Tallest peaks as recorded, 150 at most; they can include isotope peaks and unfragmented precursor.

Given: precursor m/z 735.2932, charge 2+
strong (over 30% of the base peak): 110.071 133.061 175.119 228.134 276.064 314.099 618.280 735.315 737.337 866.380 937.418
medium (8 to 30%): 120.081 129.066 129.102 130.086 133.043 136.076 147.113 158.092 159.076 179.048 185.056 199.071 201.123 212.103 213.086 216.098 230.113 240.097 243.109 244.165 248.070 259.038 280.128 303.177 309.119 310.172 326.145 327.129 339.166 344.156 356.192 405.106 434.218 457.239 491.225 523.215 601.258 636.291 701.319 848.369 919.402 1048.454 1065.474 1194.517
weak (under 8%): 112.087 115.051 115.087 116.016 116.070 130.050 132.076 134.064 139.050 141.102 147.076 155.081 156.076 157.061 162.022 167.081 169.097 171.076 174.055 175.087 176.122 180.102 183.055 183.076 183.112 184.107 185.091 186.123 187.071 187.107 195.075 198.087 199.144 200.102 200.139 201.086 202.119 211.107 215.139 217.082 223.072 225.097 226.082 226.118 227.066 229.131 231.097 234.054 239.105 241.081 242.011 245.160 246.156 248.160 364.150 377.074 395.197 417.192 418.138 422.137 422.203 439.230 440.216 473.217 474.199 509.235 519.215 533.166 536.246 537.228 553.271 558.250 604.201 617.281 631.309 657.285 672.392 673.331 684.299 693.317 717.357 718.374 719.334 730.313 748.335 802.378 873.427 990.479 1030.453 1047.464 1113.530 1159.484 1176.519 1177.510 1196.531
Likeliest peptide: DC(cam)EQAETWM(ox)GAR
ID confidence: 75%
Also possible: DC(cam)EQAETW(ox)MGAR (25%)
From protein: Spectrin alpha chain isoform X1 (LOC118262349, A0A9R0DVP7)
Organism: Spodoptera frugiperda
Precursor neutral mass: 1468.572 Da
Fragment matches, taking the likeliest candidate: 112.087: immonium R-NH3, 133.043: immonium C(cam), 158.092: y1-NH3, 175.119: y1, 176.122: y1 13C, 229.131: y2-NH3, 246.156: y2, 248.070: a2, 276.064: b2, 303.177: y3, 405.106: b3, 418.138: int(C(cam)EQ), 533.166: b4, 604.201: b5, 636.291: y5, 719.334: y6-H2O, 737.337: y6, 802.378: y7-CH4SO, 848.369: y7-H2O, 866.380: y7, 919.402: y8-H2O, 937.418: y8, 1047.464: y9-H2O, 1048.454: y9-NH3, 1065.474: y9, 1194.517: y10

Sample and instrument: The study covers Spodoptera frugiperda and Trichoplusia ni. Experimental condition: strain: Sf21; material: cells; extract: tryptic peptides, high pH reversed-phase prefractionated; method: MaxQuant Andromeda peak list, HCD FTMS. The proteins underwent trypsin digestion. Note that fragments of known charge are reported as if singly charged.